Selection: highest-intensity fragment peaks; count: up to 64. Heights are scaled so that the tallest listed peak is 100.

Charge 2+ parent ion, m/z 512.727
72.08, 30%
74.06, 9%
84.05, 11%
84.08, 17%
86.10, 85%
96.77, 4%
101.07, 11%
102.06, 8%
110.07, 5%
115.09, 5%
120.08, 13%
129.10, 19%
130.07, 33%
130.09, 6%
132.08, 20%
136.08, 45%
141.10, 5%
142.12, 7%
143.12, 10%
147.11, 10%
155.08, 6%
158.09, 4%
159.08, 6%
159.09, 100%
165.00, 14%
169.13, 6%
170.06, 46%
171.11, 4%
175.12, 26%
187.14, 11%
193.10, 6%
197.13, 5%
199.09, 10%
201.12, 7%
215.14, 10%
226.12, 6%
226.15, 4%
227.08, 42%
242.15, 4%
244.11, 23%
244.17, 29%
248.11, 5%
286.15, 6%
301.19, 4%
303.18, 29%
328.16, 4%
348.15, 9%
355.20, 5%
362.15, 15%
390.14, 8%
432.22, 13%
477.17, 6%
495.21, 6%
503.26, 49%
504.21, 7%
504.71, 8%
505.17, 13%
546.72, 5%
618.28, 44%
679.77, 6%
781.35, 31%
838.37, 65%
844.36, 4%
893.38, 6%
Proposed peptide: WGYDAEQR (99%)
Formula: C45H61N13O15
Calculated mass: 1023.4410 Da
Explained intensity: 45%
Bond coverage: 7 of 7
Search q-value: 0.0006
Neutral mass: 1023.439 Da
Stretches of unproven order: none
Fragment annotation:
72.08, 30% (unassigned)
74.06, 9% (unassigned)
84.05, 11% (E-H2O immonium)
84.08, 17% (unassigned)
86.10, 85% (unassigned)
96.77, 4% (unassigned)
101.07, 11% (Q immonium)
102.06, 8% (E immonium)
110.07, 5% (unassigned)
115.09, 5% (unassigned)
120.08, 13% (unassigned)
129.10, 19% (unassigned)
130.07, 33% (unassigned)
130.09, 6% (unassigned)
132.08, 20% (unassigned)
136.08, 45% (Y immonium)
141.10, 5% (unassigned)
142.12, 7% (unassigned)
143.12, 10% (unassigned)
147.11, 10% (unassigned)
155.08, 6% (unassigned)
158.09, 4% (y(1)-NH3)
159.08, 6% (unassigned)
159.09, 100% (W immonium)
165.00, 14% (unassigned)
169.13, 6% (unassigned)
170.06, 46% (unassigned)
171.11, 4% (unassigned)
175.12, 26% (y(1))
187.14, 11% (unassigned)
193.10, 6% (unassigned)
197.13, 5% (unassigned)
199.09, 10% (unassigned)
201.12, 7% (unassigned)
215.14, 10% (unassigned)
226.12, 6% (unassigned)
226.15, 4% (unassigned)
227.08, 42% (unassigned)
242.15, 4% (unassigned)
244.11, 23% (b(2))
244.17, 29% (unassigned)
248.11, 5% (unassigned)
286.15, 6% (y(2)-NH3)
301.19, 4% (unassigned)
303.18, 29% (y(2))
328.16, 4% (unassigned)
348.15, 9% (unassigned)
355.20, 5% (unassigned)
362.15, 15% (unassigned)
390.14, 8% (unassigned)
432.22, 13% (y(3))
477.17, 6% (unassigned)
495.21, 6% (unassigned)
503.26, 49% (y(4))
504.21, 7% (prec-NH3++)
504.71, 8% (prec-NH3++ iso1)
505.17, 13% (unassigned)
546.72, 5% (unassigned)
618.28, 44% (y(5))
679.77, 6% (unassigned)
781.35, 31% (y(6))
838.37, 65% (y(7))
844.36, 4% (unassigned)
893.38, 6% (unassigned)

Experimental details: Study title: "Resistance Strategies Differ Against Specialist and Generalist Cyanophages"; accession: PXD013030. The sample: organism: Synechococcus; treatment: cyanophage infection. Cleaved with trypsin. These are HCD spectra acquired on Q Exactive.